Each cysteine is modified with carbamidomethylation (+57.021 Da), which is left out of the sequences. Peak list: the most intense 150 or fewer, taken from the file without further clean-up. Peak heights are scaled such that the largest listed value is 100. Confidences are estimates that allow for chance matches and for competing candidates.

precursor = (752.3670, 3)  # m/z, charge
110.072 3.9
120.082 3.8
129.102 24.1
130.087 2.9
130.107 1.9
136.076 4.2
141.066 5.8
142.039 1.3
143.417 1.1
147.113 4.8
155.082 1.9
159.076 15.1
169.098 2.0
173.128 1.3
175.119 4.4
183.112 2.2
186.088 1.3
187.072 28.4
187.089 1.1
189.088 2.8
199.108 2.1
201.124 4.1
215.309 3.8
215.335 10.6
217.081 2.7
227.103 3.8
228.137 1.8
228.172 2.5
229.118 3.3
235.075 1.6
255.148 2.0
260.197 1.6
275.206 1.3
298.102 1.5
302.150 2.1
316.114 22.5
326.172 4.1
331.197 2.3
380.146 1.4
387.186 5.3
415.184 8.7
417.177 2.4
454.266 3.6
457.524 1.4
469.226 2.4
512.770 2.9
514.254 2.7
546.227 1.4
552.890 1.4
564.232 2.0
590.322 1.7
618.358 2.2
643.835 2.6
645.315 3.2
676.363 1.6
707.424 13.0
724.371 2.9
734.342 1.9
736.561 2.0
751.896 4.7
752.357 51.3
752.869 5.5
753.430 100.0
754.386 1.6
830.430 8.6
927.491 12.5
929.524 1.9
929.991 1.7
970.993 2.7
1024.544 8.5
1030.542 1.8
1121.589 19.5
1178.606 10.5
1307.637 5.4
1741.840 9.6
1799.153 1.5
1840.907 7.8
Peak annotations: 147.113 y(1), 618.358 y(5), 830.430 y(7), 927.491 y(8), 1024.544 y(9), 512.770 y(9)++, 1121.589 y(10), 1178.606 y(11), 1307.637 y(12), 754.386 y(14)++, 1741.840 y(16), 1840.907 y(17), 187.072 b(2), 316.114 b(3), 415.184 b(4), 514.254 b(5), 129.102 y(1)-H2O, 130.087 y(1)-NH3, 228.172 y(2)-H2O, 645.315 y(12)-H2O++, 298.102 b(3)-H2O, 159.076 a(2), 387.186 a(4), 155.082 internal GP, 173.128 internal TV-CO, 183.112 internal TV-H2O, 189.088 internal ES-CO, 201.124 internal TV, 217.081 internal ES, 229.118 internal EV, 235.075 internal SM[Oxidation], 130.107 y(1)-H2O M+1
Proposed peptide: GEEVVSM[Oxidation]TVEGPPPPDESRVK
Certainty: firm
Molecular formula: C95H155N25O36S; Calculated monoisotopic mass: 2254.0787 Da; Precursor mass error: +0.2 ppm; Intensity explained: 46%; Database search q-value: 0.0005; Source protein: Small nuclear ribonucleoprotein-associated protein (LOC106865937, A0A0Q3S6F6); Measured neutral mass: 2254.079 Da

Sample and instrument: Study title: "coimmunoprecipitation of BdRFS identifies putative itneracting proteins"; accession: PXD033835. The sample material stems from Brachypodium distachyon. Sample details: material: leaf; health: healthy; extract: co-immunoprecipitation eluate, in-gel trypsin digest. Protease: trypsin. Instrument | Q Exactive HF. Fragment m/z values are singly charged equivalents where a charge could be assigned, and as recorded otherwise.